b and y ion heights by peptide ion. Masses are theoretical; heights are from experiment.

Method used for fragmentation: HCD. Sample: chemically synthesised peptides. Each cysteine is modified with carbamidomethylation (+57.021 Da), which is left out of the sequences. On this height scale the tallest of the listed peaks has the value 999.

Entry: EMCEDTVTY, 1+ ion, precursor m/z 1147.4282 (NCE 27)
{"mz": 261.090, "int": 189} (b2),
{"mz": 283.129, "int": 234} (y2),
{"mz": 421.121, "int": 999} (b3),
{"mz": 550.164, "int": 455} (b4),
{"mz": 665.191, "int": 491} (b5),
{"mz": 766.238, "int": 963} (b6),
{"mz": 865.307, "int": 507} (b7),
{"mz": 966.354, "int": 218} (b8)

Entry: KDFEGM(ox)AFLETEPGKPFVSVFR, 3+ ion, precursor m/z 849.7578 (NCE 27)
{"mz": 175.119, "int": 97} (y1),
{"mz": 244.129, "int": 84} (b2),
{"mz": 391.198, "int": 53} (b3),
{"mz": 426.242, "int": 49} (y7 2+),
{"mz": 490.290, "int": 64} (y8 2+),
{"mz": 508.288, "int": 51} (y4),
{"mz": 520.240, "int": 72} (b4),
{"mz": 567.327, "int": 656} (y10 2+),
{"mz": 643.292, "int": 67} (b11 2+),
{"mz": 682.372, "int": 93} (y12 2+),
{"mz": 754.425, "int": 61} (y6),
{"mz": 795.334, "int": 59} (b7),
{"mz": 803.435, "int": 54} (y14 2+),
{"mz": 851.477, "int": 999} (y7),
{"mz": 942.403, "int": 104} (b8),
{"mz": 1014.517, "int": 174} (y18 2+),
{"mz": 1036.594, "int": 51} (y9),
{"mz": 1055.487, "int": 98} (b9),
{"mz": 1113.543, "int": 47} (b20 2+),
{"mz": 1133.647, "int": 469} (y10),
{"mz": 1152.572, "int": 59} (y20 2+),
{"mz": 1184.529, "int": 75} (b10),
{"mz": 1210.086, "int": 133} (y21 2+),
{"mz": 1363.737, "int": 51} (y12),
{"mz": 1414.620, "int": 286} (b12)

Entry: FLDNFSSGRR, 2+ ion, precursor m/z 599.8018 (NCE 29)
{"mz": 175.119, "int": 230} (y1),
{"mz": 261.160, "int": 127} (b2),
{"mz": 355.191, "int": 27} (y6 2+),
{"mz": 376.187, "int": 43} (b3),
{"mz": 412.212, "int": 999} (y7 2+),
{"mz": 469.726, "int": 145} (y8 2+),
{"mz": 490.230, "int": 25} (b4),
{"mz": 526.268, "int": 47} (y9 2+),
{"mz": 562.306, "int": 46} (y5),
{"mz": 938.444, "int": 77} (y8),
{"mz": 1024.485, "int": 78} (b9)